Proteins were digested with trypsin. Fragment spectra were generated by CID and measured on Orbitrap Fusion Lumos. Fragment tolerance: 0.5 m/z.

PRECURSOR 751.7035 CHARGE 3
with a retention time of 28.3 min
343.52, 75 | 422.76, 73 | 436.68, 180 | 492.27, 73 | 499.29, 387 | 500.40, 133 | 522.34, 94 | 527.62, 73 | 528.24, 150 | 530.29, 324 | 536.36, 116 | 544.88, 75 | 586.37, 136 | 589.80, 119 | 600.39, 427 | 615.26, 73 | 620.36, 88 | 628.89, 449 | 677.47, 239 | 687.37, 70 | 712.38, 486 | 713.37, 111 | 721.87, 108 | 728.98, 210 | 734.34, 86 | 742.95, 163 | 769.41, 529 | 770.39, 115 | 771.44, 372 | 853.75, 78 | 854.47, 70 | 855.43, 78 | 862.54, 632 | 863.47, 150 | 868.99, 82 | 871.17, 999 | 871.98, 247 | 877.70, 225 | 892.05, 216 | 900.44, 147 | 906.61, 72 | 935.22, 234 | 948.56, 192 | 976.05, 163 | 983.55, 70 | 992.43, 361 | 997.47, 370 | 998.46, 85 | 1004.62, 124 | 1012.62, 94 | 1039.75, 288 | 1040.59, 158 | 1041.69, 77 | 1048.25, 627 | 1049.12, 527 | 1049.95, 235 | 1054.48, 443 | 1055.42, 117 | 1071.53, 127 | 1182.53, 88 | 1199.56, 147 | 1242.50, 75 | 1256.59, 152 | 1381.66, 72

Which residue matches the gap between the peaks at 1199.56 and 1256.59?
The gap amounts to 57.03; the matching residue is glycine (G) at residue mass 57.02.

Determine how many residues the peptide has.
The peptide is 22 residues long.

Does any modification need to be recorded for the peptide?
Yes, the peptide is modified: a TMT 6/10/11-plex tag on the N-terminus.

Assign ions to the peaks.
| m/z | ion |
|---|---|
| 528.24 | y6 |
| 615.26 | y7 +S |
| 712.38 | y8 +P |
| 769.41 | y9 +G |
| 900.44 | y10 +M |
| 997.47 | y11 +P |
| 499.29 | y11 2+ |
| 1054.48 | y12 +G |
| 527.62 | y12 2+ |
| 1182.53 | y13 +Q |
| 1381.66 | y16 +AGA |
| 862.54 | y19 2+ +RGE |
| 948.56 | y21 2+ +GD |
| 530.29 | b3 +(tmt)-QGD |
| 436.68 | b6 2+ +RGE |
| 1071.53 | b9 +AGA |
| 536.36 | b9 2+ |
| 1199.56 | b10 +Q |
| 600.39 | b10 2+ |
| 1256.59 | b11 +G |
| 628.89 | b11 2+ |
| 677.47 | b12 2+ +P |
| 742.95 | b13 2+ +M |
| 771.44 | b14 2+ +G |
| 892.05 | b17 2+ +PSG |
| 976.05 | b19 2+ +PA |
| 1004.62 | b20 2+ +G |
| 855.43 | b6-NH3 |
| 983.55 | b8-NH3 |
| 734.34 | b13-NH3 2+ or b13-H2O 2+ |
| 713.37 | y8 iso1 |
| 770.39 | y9 iso1 |
| 998.46 | y11 iso1 |
| 1055.42 | y12 iso1 |

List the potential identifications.
(tmt)-QGDRGEAGAQGPMGPSGPAGAR (confident, 99%)

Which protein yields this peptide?
Collagen alpha-1(II) chain (Col2a1, P28481), residues 1085 to 1106.

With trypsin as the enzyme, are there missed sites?
n = 1; after R4.

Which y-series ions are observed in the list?
y6, y7, y8, y9, y10, y11, y12, y13, y16, y19 and y21.

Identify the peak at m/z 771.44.
The ion b14 2+ gives the peak at m/z 771.44; it corresponds to the first 14 residues (QGDRGEAGAQGPMG), charge 2+.